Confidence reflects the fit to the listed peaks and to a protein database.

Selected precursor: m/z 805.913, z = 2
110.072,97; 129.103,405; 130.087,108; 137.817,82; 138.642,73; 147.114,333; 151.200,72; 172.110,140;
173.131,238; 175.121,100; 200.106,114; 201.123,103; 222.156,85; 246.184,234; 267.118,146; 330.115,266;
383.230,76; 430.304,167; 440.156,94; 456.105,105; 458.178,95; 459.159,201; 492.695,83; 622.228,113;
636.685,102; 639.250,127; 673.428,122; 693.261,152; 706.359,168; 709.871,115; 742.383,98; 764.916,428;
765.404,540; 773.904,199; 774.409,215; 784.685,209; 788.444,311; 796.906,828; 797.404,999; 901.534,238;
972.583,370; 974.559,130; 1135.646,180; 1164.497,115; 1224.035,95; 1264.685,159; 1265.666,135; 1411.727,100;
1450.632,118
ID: QAM(ox)EYAIDKDALVK
Probability correct: 99%
Modifications: oxidation on M3
Elemental formula: C70H115N17O24S
Share of listed intensity explained: 60%
Cleavages seen: 9 of 13
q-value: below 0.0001
Measured neutral mass: 1609.811 Da
Order not fixed by the main ion series: Q1-A2, I7-D8, K9-D10, A11-L12
Peak identities:
147.114  y1 +K
246.184  y2 +V
430.304  y4 +AL
673.428  y6 +KD
901.534  y8 +ID
972.583  y9 +A
1135.646  y10 +Y
1264.685  y11 +E
1411.727  y12 +M(ox)
706.359  y12^2
200.106  b2 +QA
639.250  b5 +M(ox)EY
129.103  y1-18
130.087  y1-17
330.115  b3-17
458.178  b4-18
459.159  b4-17
622.228  b5-17
693.261  b6-17
1164.497  b10-17
172.110  a2
796.906  parent-18^2
797.404  parent-17^2
440.156  M(ox)EY internal

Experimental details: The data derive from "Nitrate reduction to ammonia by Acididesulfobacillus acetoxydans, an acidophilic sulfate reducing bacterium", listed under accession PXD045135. Organism: Acididesulfobacillus acetoxydans. Recorded for this sample: strain: DSM 29876; material: cells; medium: anoxic basal medium with glycerol and yeast extract; time: mid-exponential phase; treatment: sulfate as electron acceptor (20 mM sulfate). The enzyme used for digestion was trypsin. Recorded with HCD fragmentation (instrument: Orbitrap Exploris 480).